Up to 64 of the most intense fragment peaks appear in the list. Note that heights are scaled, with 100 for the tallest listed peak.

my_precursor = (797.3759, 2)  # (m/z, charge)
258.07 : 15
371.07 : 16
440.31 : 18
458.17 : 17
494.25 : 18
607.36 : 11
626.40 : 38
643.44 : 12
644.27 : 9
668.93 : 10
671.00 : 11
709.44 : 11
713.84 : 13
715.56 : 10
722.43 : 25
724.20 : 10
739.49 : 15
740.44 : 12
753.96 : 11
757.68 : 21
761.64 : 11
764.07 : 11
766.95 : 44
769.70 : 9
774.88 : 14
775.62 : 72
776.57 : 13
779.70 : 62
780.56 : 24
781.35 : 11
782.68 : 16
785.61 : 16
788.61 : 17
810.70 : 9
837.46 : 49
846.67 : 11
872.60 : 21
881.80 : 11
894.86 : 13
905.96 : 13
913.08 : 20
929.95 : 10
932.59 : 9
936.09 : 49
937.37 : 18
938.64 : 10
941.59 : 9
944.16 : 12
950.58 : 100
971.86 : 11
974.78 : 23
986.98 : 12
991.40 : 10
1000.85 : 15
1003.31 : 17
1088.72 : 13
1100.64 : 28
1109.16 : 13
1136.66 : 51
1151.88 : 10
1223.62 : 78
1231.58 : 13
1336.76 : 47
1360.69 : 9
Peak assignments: 494.25 y4, 607.36 y5 +L, 722.43 y6 +D, 837.46 y7 +D, 950.58 y8 +L, 1136.66 y9 +W, 1223.62 y10 +S, 1336.76 y11 +L, 668.93 y11²⁺, 258.07 b2 +[Carbamidomethyl]-AE, 872.60 b7, 1100.64 b9 +DL, 1231.58 b10 +M, 1360.69 b11 +E, 932.59 y8-H2O, 440.31 b4-H2O, 626.40 b5-H2O, 739.49 b6-H2O, 788.61 p-H2O²⁺
Interpretation: [Carbamidomethyl]-AELSWLDDLMESK
Match confidence: tentative, 50%
Lower-ranked matches: AE[Carbamidomethyl]LSWLDDLMESK, speculative, 15%; something else, speculative, 35%
The peaks do not settle the modification site.
Precursor neutral mass: 1592.737 Da

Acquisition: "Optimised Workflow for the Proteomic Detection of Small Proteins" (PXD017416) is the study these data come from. The sample material stems from Bacillus subtilis subsp. subtilis str. 168. Recorded for this sample: strain: 168 trp+; material: cells; extract: Lys-C digest; method: LTQ Orbitrap Elite, CID. MS/MS fragmentation: CID. Fragment tolerance: 0.5 m/z.